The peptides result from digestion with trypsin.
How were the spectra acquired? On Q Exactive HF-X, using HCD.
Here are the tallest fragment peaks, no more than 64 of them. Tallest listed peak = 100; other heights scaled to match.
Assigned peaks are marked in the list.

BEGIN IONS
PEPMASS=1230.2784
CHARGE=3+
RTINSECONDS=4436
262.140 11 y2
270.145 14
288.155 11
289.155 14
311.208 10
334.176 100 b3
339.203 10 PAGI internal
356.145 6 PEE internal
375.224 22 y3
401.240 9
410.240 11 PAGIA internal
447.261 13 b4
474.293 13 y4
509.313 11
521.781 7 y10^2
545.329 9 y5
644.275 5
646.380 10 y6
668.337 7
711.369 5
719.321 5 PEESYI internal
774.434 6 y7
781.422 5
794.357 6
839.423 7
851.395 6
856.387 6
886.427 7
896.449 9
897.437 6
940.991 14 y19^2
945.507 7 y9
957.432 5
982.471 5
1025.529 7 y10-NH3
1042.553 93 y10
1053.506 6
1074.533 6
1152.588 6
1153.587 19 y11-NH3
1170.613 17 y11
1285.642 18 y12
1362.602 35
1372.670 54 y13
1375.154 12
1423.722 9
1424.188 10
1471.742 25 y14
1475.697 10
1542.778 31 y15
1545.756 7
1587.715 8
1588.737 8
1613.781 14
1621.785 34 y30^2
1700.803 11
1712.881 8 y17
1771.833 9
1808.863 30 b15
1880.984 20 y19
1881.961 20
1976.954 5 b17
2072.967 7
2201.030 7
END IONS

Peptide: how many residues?
Number of residues: 34.

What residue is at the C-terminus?
Lysine (K).

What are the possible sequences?
GYILPEESYIHTNYQPAGIAVSDQPGNQTAVLDK - high, 99%

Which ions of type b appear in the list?
b3, b4, b15 and b17.

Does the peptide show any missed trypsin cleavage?
None were missed.

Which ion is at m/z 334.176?
m/z 334.176 is b3: the first 3 residues (GYI), charge 1+.